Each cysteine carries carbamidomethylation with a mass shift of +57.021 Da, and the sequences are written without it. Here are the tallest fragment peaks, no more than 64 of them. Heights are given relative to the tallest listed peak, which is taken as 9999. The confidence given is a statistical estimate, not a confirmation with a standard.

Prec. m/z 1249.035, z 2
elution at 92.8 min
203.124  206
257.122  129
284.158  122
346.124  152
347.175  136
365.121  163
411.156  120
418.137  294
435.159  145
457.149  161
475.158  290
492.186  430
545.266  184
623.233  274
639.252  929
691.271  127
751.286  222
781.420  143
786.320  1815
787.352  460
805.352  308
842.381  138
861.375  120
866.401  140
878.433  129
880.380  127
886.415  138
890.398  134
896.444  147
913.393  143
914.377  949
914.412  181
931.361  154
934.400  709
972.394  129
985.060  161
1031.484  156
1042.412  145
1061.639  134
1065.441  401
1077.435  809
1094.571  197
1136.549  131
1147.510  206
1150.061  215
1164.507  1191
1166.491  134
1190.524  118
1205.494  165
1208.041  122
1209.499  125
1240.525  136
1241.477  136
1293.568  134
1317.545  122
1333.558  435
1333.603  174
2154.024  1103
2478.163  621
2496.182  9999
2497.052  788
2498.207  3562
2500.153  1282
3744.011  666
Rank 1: ITCLGMEEMVQQYQFFGCQQ (prob. 99%)
PTMs: only the fixed ones; Formula: C107H161N27O34S4; Bonds covered: 12 of 19
Interpreted peaks: y6 786.32, b10 1164.51, y7 914.38, y5 639.25, y8 1077.44, prec 2497.05, b8 934.40, b7-H2O 787.35, y10 1333.56, y4 492.19, b9 1065.44, b7 805.35, y3-NH3 418.14, y4-NH3 475.16, b5 545.27, y9 1205.49, y3 435.16, a3 347.18, prec-NH3(2+) 1240.53, y2-H2O 257.12

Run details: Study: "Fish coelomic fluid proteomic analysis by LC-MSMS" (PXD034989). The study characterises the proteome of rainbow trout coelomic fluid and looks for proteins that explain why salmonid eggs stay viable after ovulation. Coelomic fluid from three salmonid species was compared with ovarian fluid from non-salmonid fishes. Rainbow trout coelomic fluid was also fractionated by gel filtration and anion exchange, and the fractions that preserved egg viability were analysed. Enzyme: trypsin. Instrument: timsTOF Pro.